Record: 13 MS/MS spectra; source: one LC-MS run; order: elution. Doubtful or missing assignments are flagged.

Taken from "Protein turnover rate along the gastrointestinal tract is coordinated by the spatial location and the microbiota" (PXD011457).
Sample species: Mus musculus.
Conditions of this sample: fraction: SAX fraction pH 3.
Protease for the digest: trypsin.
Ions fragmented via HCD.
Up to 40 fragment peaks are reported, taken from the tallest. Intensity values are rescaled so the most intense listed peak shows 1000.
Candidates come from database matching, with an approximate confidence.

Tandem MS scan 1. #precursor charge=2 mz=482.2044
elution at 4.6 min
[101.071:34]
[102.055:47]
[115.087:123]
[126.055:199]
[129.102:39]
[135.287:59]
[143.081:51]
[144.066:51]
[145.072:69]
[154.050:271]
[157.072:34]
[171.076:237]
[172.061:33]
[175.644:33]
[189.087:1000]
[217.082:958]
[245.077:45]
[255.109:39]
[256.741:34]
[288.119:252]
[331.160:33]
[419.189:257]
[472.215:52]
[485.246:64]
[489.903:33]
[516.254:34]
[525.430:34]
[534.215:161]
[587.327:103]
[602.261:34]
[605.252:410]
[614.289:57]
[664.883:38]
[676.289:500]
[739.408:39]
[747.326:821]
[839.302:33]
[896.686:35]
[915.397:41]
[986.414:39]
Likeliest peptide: TDADGNQDK - 90%
Modifications: none; Precursor neutral mass: 962.394 Da
Assigned peaks: a2 (189.09), b2 (217.08), y7 (747.33), y6 (676.29), b3 (288.12), y1-18 (129.10), imm Q (101.07)

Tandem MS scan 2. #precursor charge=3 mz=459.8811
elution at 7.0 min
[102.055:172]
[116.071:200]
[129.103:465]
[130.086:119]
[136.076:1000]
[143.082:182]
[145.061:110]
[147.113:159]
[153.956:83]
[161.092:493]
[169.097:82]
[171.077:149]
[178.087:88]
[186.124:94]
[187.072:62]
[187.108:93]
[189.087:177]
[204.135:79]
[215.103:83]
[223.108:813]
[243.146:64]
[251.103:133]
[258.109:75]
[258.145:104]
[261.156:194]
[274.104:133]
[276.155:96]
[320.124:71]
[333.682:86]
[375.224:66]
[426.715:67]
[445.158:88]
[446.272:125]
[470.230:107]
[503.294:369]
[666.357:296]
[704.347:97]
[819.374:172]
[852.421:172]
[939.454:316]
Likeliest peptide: TSSYSGEYGGKGGK - 99%
Modifications: none; Precursor neutral mass: 1376.621 Da
Assigned peaks: imm Y (136.08), int(SY-28) (223.11), a2 (161.09), y1-18 (129.10), y6 (503.29), y10 (939.45), y7 (666.36), y3 (261.16), b2 (189.09), imm E (102.06), y9 (852.42), y1 (147.11), b2-18 (171.08), int(SY) (251.10), int(SGE) (274.10), y5 (446.27), y1-17 (130.09), int(SG) (145.06), y10(2+) (470.23), y2-18 (186.12), y2-17 (187.11), y7(2+) (333.68), y2 (204.14), b3-18 (258.11), y9(2+) (426.72), y3-18 (243.15), int(GE) (187.07)

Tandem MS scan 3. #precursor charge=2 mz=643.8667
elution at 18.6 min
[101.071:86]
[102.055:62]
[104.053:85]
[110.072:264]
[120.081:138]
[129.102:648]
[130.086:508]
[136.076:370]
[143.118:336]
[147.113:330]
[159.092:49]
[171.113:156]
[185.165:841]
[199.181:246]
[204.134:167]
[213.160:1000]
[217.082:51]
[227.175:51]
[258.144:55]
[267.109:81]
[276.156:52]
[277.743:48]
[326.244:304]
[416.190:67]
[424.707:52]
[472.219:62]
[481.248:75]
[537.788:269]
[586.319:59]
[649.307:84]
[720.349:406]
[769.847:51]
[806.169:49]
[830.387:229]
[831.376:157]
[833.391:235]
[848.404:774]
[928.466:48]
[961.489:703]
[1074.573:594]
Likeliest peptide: VIIIQAC[+57.0215]RGEK - 99%
Modifications: carbamidomethylation on C7; Precursor neutral mass: 1285.719 Da
Assigned peaks: b2 (213.16), a2 (185.17), y7 (848.40), y8 (961.49), y1-18 (129.10), y9 (1074.57), y1-17 (130.09), y6 (720.35), y1 (147.11), b3 (326.24), y9(2+) (537.79), int(II-28) (199.18), y7-18 (830.39), y7-17 (831.38), imm Q (101.07), y5 (649.31), y8(2+) (481.25), y7-17(2+) (416.19), imm E (102.06), y2-18 (258.14), y7(2+) (424.71), y2 (276.16), int(II) (227.18)

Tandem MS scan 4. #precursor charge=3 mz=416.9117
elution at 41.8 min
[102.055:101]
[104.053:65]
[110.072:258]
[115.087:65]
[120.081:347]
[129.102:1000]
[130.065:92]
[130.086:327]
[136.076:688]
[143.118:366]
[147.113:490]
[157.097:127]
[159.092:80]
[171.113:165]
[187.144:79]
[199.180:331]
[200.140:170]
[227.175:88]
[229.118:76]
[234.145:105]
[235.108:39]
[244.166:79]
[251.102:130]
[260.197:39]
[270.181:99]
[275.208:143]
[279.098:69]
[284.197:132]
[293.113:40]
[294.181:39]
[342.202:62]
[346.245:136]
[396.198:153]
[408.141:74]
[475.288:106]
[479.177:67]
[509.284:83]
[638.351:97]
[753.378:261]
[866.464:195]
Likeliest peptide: VGLLLDYEAKK - 99%
Modifications: none; Precursor neutral mass: 1247.713 Da
Assigned peaks: a2 (129.10), imm Y (136.08), y1 (147.11), int(GL-28) (143.12), int(LL-28) (199.18), y1-17 (130.09), y6 (753.38), y7 (866.46), int(AK) (200.14), int(GL) (171.11), y2 (275.21), y3 (346.25), int(GLL) (284.20), int(DY-28) (251.10), b2 (157.10), y4 (475.29), imm E (102.06), b3 (270.18), y5 (638.35), int(LL) (227.18), int(LD) (229.12), int(DYE) (408.14), int(DY) (279.10), int(DYEA) (479.18), int(LLD) (342.20), int(YE) (293.11)

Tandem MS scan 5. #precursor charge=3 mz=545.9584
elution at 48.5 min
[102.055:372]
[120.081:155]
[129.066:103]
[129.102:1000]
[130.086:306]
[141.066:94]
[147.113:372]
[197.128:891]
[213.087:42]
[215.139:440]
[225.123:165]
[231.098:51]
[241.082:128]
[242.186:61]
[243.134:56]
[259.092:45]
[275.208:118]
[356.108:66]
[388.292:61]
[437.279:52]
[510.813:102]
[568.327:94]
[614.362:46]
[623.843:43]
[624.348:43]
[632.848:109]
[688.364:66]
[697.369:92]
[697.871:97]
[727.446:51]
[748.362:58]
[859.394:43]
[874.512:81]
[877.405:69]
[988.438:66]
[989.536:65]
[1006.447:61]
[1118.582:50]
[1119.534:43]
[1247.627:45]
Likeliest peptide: ELEEDFIRSELKK - 99%
Modifications: none; Precursor neutral mass: 1634.853 Da
Assigned peaks: y1-18 (129.10), a2 (215.14), y1 (147.11), a1 (102.06), y1-17 (130.09), b2-18 (225.12), imm F (120.08), int(EE-18) (241.08), y2 (275.21), y10(2+) (632.85), y8(2+) (510.81), y11(2+)+i (697.87), y9(2+) (568.33), y11(2+) (697.37), y11-18(2+) (688.36), y3 (388.29), int(LK) (242.19), b2 (243.13), y7(2+) (437.28), int(EE-28) (231.10), int(EE) (259.09), y10-18(2+)+i (624.35), b9 (1119.53), y10-18(2+) (623.84)

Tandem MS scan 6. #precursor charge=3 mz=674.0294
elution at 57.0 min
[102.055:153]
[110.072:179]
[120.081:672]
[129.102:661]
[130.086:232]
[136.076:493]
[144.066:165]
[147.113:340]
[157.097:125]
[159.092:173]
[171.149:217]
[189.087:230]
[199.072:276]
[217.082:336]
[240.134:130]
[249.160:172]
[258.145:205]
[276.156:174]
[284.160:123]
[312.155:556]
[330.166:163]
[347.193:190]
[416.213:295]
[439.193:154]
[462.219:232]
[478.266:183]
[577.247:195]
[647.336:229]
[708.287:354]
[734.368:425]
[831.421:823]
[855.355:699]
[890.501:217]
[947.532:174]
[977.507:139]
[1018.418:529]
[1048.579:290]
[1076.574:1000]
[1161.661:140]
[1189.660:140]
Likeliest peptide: VSVTRTVFGELPSGGGTVEK - 90%
Modifications: none; Precursor neutral mass: 2019.066 Da
Assigned peaks: b10 (1076.57), y9 (831.42), imm F (120.08), y1-18 (129.10), y8 (734.37), y1 (147.11), y9(2+) (416.21), a10 (1048.58), y1-17 (130.09), y7 (647.34), b8 (890.50), y2-18 (258.15), b9 (947.53), y2 (276.16), imm E (102.06), b11 (1189.66), a11 (1161.66)
Likely interfering peptide: DTLYFMDDAEK/2 at m/z 674.29, with b2 (217.08), b3 (330.17), y3 (347.19), y4 (462.22), y5 (577.25), y6 (708.29), y7 (855.36), y8 (1018.42)

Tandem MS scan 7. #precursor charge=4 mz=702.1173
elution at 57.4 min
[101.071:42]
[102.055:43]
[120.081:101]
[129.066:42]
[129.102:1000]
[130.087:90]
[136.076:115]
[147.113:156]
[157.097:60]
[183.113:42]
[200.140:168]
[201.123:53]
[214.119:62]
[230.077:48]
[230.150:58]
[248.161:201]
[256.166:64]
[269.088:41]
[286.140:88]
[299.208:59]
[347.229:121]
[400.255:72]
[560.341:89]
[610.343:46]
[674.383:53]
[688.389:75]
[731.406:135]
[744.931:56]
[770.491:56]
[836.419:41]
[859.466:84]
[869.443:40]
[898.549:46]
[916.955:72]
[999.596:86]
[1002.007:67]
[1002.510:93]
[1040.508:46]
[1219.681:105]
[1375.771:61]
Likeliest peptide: KEGLDSDVADSSILTSGFQPVSIKPSK - 60%
Precursor neutral mass: 2804.440 Da
Assigned peaks: y1-18 (129.10), y1 (147.11), imm F (120.08), y1-17 (130.09), y13(2+) (688.39), y13 (1375.77), y3-18(2+) (157.10), y4(2+) (230.15), y14(2+) (744.93), imm E (102.06), imm Q (101.07)

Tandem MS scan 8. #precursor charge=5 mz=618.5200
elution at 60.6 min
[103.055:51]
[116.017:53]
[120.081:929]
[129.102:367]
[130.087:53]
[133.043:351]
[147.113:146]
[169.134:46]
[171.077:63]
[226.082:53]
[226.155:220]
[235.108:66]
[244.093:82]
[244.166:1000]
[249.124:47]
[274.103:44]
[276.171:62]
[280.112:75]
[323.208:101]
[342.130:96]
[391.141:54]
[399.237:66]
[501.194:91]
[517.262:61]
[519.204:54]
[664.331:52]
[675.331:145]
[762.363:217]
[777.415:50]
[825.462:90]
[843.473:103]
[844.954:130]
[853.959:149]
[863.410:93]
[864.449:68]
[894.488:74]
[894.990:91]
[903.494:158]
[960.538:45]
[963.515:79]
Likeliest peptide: ENFKKPVPPKPEDLSVIC[+57.0215]FTSGTTGDPK - 90%
Modifications: carbamidomethylation on C18; Precursor neutral mass: 3087.564 Da
Assigned peaks: y2 (244.17), imm F (120.08), y1-18 (129.10), imm C(cam) (133.04), y2-18 (226.16), y8 (762.36), b16(2+) (903.49), b15(2+) (853.96), y1 (147.11), y7 (675.33), b15-18(2+) (844.95), b7 (843.47), int(PPK) (323.21), int(PED) (342.13), y9 (863.41), b16-18(2+)+i (894.99), b7-18 (825.46), b2 (244.09), b16-18(2+) (894.49), int(FK) (276.17), y5 (517.26), y1-17 (130.09), b2-18 (226.08), int(PPKPED) (664.33), int(FT) (249.12), int(TGD) (274.10)

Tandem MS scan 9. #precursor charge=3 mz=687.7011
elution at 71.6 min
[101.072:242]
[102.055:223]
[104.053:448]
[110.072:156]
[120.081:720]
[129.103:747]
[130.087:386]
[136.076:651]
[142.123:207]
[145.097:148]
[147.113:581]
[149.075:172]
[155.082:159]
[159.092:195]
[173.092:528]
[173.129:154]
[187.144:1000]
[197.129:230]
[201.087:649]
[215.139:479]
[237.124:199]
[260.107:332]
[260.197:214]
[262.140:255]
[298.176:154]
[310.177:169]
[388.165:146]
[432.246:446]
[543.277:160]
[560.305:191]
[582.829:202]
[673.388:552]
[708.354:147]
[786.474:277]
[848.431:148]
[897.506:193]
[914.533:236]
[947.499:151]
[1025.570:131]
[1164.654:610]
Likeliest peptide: LTTYAM[+15.9949]TVPFVRQQVYK - 90%
Modifications: oxidation on M6; Precursor neutral mass: 2060.081 Da
Assigned peaks: a2 (187.14), y1-18 (129.10), imm F (120.08), imm Y (136.08), y9 (1164.65), y1 (147.11), b2 (215.14), imm M (104.05), y1-17 (130.09), imm Q (101.07), b2-18 (197.13), y9(2+) (582.83), y2 (310.18), b3-18 (298.18)

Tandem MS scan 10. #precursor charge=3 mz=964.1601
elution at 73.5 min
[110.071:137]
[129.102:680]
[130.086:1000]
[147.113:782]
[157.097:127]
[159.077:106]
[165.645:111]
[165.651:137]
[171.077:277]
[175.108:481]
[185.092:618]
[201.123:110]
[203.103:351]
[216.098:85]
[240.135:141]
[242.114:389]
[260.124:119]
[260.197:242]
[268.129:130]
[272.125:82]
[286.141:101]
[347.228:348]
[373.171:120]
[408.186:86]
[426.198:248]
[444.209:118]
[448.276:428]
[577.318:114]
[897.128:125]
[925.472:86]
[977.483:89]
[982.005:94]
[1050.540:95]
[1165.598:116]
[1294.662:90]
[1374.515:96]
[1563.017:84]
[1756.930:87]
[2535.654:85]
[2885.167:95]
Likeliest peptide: TTTSAVMVHC[+57.0215]LRQKTEDELLETSLK - 90%
Modifications: carbamidomethylation on C10; Precursor neutral mass: 2889.458 Da
Assigned peaks: y1-17 (130.09), y1 (147.11), y1-18 (129.10), b2-18 (185.09), a2 (175.11), y4 (448.28), int(TSA-18) (242.11), b2 (203.10), y3 (347.23), y2 (260.20), imm H (110.07), b4-18 (373.17), int(TSA) (260.12), b5-18 (444.21), y19(2+) (1165.60), y5 (577.32), int(SL) (201.12), int(SA) (159.08), b3-18 (286.14), y17(2+) (1050.54), y16(2+) (982.01)

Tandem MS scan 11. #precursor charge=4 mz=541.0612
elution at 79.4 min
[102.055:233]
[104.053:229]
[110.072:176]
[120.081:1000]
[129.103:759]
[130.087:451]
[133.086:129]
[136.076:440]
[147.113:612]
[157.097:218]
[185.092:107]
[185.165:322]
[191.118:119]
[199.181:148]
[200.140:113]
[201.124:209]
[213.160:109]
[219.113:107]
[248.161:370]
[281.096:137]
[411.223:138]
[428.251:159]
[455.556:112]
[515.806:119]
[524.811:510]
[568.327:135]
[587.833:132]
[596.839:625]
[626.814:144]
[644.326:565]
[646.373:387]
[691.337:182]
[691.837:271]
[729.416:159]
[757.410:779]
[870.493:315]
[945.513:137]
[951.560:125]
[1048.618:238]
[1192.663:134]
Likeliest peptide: KGEISELLVGSPSIRALYTK - 99%
Modifications: none; Precursor neutral mass: 2160.216 Da
Assigned peaks: b7 (757.41), y1-18 (129.10), y11(2+) (596.84), y1 (147.11), b6 (644.33), y9(2+) (524.81), y1-17 (130.09), imm Y (136.08), y12(2+) (646.37), y2 (248.16), int(LV-28) (185.17), b8 (870.49), y9 (1048.62), imm E (102.06), int(VG) (157.10), int(IS) (201.12), b4 (428.25), a7 (729.42), y3 (411.22), y10(2+) (568.33), y11 (1192.66), y11-18(2+) (587.83), y8 (951.56), y9-18(2+) (515.81), int(LV) (213.16), int(SP) (185.09)

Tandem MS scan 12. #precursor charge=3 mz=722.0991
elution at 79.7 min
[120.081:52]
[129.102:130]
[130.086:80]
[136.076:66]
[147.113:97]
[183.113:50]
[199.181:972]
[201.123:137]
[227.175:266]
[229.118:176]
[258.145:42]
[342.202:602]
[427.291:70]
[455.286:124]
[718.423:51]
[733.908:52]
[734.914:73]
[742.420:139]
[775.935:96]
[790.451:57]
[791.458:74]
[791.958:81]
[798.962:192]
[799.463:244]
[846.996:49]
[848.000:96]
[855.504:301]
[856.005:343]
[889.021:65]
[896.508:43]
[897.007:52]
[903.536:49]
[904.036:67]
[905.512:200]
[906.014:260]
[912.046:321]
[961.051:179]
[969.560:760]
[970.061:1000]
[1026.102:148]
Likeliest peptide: IIDLIIPRGSSQLVRDIQK - 90%
Modifications: none; Precursor neutral mass: 2163.275 Da
Assigned peaks: y17(2+)+i (970.06), a2 (199.18), y17(2+) (969.56), b3 (342.20), y15(2+)+i (856.01), y16(2+) (912.05), y15(2+) (855.50), b2 (227.18), y14(2+)+i (799.46), y14(2+) (798.96), y17-17(2+) (961.05), int(ID) (229.12), y18(2+) (1026.10), y13(2+) (742.42), int(ID-28) (201.12), y1-18 (129.10), b4 (455.29), y1 (147.11), y1-17 (130.09), a4 (427.29), y16-17(2+)+i (904.04), b16(2+) (889.02), y14-17(2+) (790.45), y13-17(2+) (733.91), y16-17(2+) (903.54), y15-17(2+) (847.00), y2-17 (258.15)

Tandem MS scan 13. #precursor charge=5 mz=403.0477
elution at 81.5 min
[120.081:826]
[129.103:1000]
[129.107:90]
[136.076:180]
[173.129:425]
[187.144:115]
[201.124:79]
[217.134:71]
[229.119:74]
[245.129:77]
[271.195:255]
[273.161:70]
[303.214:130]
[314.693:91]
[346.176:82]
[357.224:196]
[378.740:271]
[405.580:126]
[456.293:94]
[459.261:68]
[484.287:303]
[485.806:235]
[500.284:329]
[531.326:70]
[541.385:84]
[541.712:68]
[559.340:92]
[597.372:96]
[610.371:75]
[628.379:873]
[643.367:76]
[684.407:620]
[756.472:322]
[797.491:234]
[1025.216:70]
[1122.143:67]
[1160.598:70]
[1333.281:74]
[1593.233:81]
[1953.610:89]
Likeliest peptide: ISIRVLDPFTIKPLDRK - 95%
Modifications: none; Precursor neutral mass: 2010.202 Da
Assigned peaks: y1-18 (129.10), y5 (628.38), imm F (120.08), int(PFTIKP) (684.41), a2 (173.13), y6 (756.47), int(RVLD) (484.29), y6(2+) (378.74), y8(2+) (485.81), b7 (797.49), int(SIR) (357.22), y2 (303.21), y10(3+) (405.58), int(SIRV) (456.29), y9(2+) (559.34), y5(2+) (314.69), int(PFT) (346.18), b2 (201.12), int(PF) (245.13), y5-18 (610.37), int(LD) (229.12), int(PF-28) (217.13), y4 (531.33), int(PFTI) (459.26)